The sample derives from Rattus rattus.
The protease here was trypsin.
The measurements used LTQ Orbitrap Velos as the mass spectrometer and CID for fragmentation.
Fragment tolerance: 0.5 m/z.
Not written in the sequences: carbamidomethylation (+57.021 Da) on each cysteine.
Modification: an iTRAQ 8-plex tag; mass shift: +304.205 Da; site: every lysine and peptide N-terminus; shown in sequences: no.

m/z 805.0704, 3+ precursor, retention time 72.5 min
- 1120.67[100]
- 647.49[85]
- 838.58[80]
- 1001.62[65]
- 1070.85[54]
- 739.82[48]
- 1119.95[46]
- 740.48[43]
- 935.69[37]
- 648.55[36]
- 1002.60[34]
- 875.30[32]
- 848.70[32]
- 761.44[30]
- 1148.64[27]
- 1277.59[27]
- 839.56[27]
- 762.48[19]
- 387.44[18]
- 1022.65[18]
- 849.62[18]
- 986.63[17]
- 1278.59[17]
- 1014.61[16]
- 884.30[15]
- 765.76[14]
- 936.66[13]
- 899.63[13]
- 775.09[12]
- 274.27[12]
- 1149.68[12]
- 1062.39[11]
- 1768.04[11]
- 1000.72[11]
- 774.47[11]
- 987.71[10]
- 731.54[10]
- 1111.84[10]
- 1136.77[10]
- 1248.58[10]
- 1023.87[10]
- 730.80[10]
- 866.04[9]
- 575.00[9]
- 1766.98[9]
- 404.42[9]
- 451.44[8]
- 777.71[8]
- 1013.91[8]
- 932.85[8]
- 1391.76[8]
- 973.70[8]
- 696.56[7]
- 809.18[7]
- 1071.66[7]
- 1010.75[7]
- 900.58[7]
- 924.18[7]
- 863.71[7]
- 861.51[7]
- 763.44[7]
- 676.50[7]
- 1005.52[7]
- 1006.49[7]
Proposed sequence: VGDYVYFENSSSNPYLVR
Confidence: 99%
Mods: only the fixed ones; Molecular formula: C103[13C]7H161N26[15N]O34; Explained intensity: 69%; Cleavages seen: 14 of 17; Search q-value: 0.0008; Source protein: Metastasis-associated gene family, member 2 (Mta2, B2GV01); Observed mass: 2412.189 Da; Order not fixed by the main ion series: G2-V5
What each peak is:
mz,ion
274.27,y2
387.44,y3
647.49,y5
761.44,y6
848.70,y7
935.69,y8
1022.65,y9
1136.77,y10
404.42,b1
838.58,b5
1001.62,b6
1148.64,b7
575.00,b7^2
1277.59,b8
1391.76,b9
696.56,b9^2
739.82,b10^2
1766.98,b13
884.30,b13^2
932.85,b14^2
1013.91,b15^2
1070.85,b16^2
1119.95,b17^2
774.47,b11-H2O^2
875.30,b13-H2O^2
973.70,a6
648.55,y5 M+1
762.48,y6 M+1
839.56,b5 M+1
849.62,y7 M+1
936.66,y8 M+1
1002.60,b6 M+1
1149.68,b7 M+1
1278.59,b8 M+1
1768.04,b13 M+1